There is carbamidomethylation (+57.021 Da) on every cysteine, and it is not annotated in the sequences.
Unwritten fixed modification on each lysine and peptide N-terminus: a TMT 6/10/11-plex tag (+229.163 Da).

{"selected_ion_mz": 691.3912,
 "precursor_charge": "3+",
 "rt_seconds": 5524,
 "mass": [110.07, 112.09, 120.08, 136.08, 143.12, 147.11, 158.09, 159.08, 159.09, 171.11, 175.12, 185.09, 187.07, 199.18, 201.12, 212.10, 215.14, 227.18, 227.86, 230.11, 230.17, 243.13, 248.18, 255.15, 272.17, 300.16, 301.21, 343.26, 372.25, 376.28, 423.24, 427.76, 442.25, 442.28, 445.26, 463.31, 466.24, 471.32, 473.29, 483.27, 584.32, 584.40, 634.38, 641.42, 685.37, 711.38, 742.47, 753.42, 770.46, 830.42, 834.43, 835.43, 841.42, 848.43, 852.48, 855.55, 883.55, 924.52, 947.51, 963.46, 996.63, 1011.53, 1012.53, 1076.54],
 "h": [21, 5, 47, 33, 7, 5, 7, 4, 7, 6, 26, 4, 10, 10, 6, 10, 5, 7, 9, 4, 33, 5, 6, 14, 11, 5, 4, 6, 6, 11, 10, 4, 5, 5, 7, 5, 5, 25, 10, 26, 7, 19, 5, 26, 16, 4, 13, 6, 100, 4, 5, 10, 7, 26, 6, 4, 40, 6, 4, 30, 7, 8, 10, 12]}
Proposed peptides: {"AAVLGELLIDYTTPNPR": "very strong, 99%"}
Modified residues: only the fixed ones
Molecular formula: C91[13C]4H155N22[15N]O28
Theoretical neutral mass: 2071.1516 Da
Bonds covered: 15 of 16
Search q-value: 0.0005
Species: Drosophila melanogaster
Measured neutral mass: 2071.152 Da
Marked peaks: {"y1": 175.12, "y2": 272.17, "y4": 483.27, "y5": 584.32, "y6": 685.37, "y7": 848.43, "y8": 963.46, "y9": 1076.54, "b1": 301.21, "b2": 372.25, "b3": 471.32, "b4": 584.40, "b5": 641.42, "b6": 770.46, "b7": 883.55, "b8": 996.63, "y1-17": 158.09, "y2-17": 255.15, "y4-17": 466.24, "y7-18": 830.42, "a6": 742.47, "a7": 855.55, "internal AV-28": 143.12, "internal GE-28": 159.08, "internal AV": 171.11, "internal GE": 187.07, "internal LL-28": 199.18, "internal PN": 212.10, "internal EL-28": 215.14, "internal LL": 227.18, "internal EL": 243.13, "internal LGE": 300.16, "R-17 immonium": 112.09, "Y immonium": 136.08, "cleaved tag": 230.17}

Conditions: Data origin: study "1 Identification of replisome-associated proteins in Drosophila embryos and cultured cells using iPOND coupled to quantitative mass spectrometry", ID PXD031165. The sample is from Drosophila melanogaster. Experimental condition: extract: iPOND streptavidin pull-down of EdU-labelled nascent chromatin; multiplexed conditions: EdU pulse and thymidine chase replicates. The proteins had been digested by trypsin. These are HCD spectra.